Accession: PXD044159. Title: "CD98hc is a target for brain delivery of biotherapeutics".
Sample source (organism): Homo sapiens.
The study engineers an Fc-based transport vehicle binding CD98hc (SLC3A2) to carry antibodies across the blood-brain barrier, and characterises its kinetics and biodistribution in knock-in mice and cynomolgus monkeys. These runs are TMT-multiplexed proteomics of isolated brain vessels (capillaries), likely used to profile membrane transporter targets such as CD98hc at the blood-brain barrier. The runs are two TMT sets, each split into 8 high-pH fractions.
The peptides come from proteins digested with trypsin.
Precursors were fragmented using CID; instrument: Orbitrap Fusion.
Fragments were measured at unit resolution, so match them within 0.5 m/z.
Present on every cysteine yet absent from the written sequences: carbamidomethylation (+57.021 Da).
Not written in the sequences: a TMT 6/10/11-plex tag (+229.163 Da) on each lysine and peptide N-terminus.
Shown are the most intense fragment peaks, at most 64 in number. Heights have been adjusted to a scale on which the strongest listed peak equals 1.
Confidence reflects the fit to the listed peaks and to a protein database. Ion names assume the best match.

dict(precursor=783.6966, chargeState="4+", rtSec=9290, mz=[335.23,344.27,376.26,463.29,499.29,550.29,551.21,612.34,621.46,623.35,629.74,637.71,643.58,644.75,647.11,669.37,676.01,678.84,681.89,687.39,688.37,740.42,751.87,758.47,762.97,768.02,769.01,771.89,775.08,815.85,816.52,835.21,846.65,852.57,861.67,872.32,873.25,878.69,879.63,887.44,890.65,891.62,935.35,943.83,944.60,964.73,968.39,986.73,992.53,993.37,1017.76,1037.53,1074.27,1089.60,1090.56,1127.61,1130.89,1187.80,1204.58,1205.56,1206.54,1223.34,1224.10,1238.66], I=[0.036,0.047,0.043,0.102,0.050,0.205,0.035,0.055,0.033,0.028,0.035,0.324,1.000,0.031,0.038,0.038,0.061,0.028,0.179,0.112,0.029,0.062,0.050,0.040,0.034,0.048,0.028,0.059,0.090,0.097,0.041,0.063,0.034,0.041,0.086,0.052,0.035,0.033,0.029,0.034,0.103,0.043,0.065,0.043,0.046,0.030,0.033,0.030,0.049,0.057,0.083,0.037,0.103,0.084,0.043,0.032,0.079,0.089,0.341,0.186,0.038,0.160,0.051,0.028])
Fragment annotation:
376.26,y1 +K
463.29,y2 +S
550.29,y3 +S
687.39,y4 +H
758.47,y5 +A
623.35,y9^2
964.73,y13^2
643.58,y13^3
681.89,y14^3 +D
499.29,b3 +VAV
612.34,b4 +I
887.44,b6 +QF
1089.60,b8 +SD
1204.58,b9 +D
1017.76,b14^2
1074.27,b15^2 +L
1187.80,b17^2 +LN
1223.34,b18^2 +A
861.67,b19^3 +H
890.65,b20^3 +S
669.37,y4-H2O
637.71,y13-H2O^3 or y13-NH3^3
551.21,y3 M+1
688.37,y4 M+1
1090.56,b8 M+1
1205.56,b9 M+1
Match: VAVIQFSDDPKVEFLLNAHSSK (0.99)
Formula: C135[13C]12H234N31[15N]3O40
Theoretical neutral mass: 3130.7635 Da
Mass error: -2.0 ppm
Matched intensity: 67%
Backbone bonds with an ion: 13 of 21
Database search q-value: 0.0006
Organism: Homo sapiens
Precursor neutral mass: 3130.757 Da
Stretches of unproven order: V1-V3, Q5-F6, S7-D8, P10-E13, L16-N17